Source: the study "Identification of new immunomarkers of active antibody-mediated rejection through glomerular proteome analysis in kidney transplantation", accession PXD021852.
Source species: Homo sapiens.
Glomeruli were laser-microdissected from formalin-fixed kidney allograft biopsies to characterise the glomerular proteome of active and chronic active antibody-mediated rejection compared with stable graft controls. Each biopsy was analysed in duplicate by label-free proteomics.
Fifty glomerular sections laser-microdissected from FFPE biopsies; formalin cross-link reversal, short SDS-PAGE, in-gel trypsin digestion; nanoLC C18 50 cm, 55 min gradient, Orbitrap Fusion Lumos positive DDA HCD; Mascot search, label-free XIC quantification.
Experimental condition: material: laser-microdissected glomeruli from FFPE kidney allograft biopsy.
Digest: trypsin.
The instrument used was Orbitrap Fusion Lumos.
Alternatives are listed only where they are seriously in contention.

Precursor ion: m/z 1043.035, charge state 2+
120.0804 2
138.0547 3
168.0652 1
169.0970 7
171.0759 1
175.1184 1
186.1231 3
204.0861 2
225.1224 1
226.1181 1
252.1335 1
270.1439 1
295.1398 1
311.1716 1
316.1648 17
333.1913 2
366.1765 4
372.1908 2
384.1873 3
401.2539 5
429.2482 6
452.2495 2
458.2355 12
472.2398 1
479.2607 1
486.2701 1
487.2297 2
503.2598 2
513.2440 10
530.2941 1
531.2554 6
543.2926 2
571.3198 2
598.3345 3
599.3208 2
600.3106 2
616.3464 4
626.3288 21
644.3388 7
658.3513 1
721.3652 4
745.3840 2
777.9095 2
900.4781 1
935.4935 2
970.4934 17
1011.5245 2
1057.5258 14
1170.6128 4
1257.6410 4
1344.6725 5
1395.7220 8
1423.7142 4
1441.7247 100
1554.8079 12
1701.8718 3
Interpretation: GGTPAFLPSSLSPQSSLPAS(+27.99)R
Certainty: more likely than not, 80%
Precursor neutral mass: 2084.055 Da
What each peak is:
- 120.0804: imm(F)
- 169.0970: internal PA
- 175.1184: y1
- 226.1181: internal PQ
- 252.1335: internal TPA-18
- 270.1439: internal TPA
- 295.1398: b4-18
- 316.1648: internal PAF
- 366.1765: b5-18
- 384.1873: b5
- 429.2482: internal PAFL
- 458.2355: y4
- 472.2398: internal PSSLS
- 503.2598: a6
- 513.2440: b6-18
- 531.2554: b6
- 571.3198: y5
- 616.3464: a7
- 626.3288: b7-18
- 644.3388: b7
- 658.3513: y6
- 721.3652: y14(2+)
- 745.3840: y7
- 777.9095: y15(2+)
- 935.4935: y18(2+)
- 970.4934: y9
- 1057.5258: y10
- 1170.6128: y11
- 1257.6410: y12
- 1344.6725: y13
- 1423.7142: y14-18
- 1441.7247: y14
- 1554.8079: y15
- 1701.8718: y16